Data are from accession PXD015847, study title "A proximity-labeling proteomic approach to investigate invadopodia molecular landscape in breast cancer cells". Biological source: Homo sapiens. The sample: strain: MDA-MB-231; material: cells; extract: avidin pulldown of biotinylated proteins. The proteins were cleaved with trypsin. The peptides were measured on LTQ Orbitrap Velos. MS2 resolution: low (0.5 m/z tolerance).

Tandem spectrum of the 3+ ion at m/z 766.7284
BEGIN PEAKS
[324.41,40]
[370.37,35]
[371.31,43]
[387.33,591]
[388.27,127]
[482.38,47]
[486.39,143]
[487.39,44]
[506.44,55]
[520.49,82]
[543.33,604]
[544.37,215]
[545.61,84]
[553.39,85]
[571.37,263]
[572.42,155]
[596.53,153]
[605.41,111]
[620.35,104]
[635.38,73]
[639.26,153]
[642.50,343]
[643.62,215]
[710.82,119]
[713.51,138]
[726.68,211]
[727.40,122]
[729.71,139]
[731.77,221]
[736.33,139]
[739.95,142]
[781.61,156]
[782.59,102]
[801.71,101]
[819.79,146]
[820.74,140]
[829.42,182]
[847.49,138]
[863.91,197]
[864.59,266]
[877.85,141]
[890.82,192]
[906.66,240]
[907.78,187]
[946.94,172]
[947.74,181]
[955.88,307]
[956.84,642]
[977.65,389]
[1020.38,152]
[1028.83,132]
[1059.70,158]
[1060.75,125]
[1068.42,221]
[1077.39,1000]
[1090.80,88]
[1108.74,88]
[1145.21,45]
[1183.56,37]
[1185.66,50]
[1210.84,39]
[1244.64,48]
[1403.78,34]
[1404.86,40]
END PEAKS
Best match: KEISLPILC(+57.02)NASN(+0.98)GSAVGVPDR - 90%
Modified residues: carbamidomethylation on C9 and deamidation on N13
Molecular formula: C97H164N28O34S
Share of listed intensity explained: 39%
Bond coverage: 11 of 21
Protein: SH3 and PX domain-containing protein 2A (SH3PXD2A, Q5TCZ1)
Location: 376-397
Fragment assignments:
y3: 387.33
y4: 486.39
y5: 543.33
y6: 642.50
y7: 713.51
y11: 1059.70
y13: 1244.64
y14: 1404.86
y17++: 864.59
b3: 371.31
b5: 571.37
b7: 781.61
b11++: 620.35
b19++: 956.84
y3-NH3: 370.37
b19-H2O++: 947.74
y3 13C: 388.27
y4 13C: 487.39
y5 13C: 544.37
b7 13C: 782.59
y11 13C: 1060.75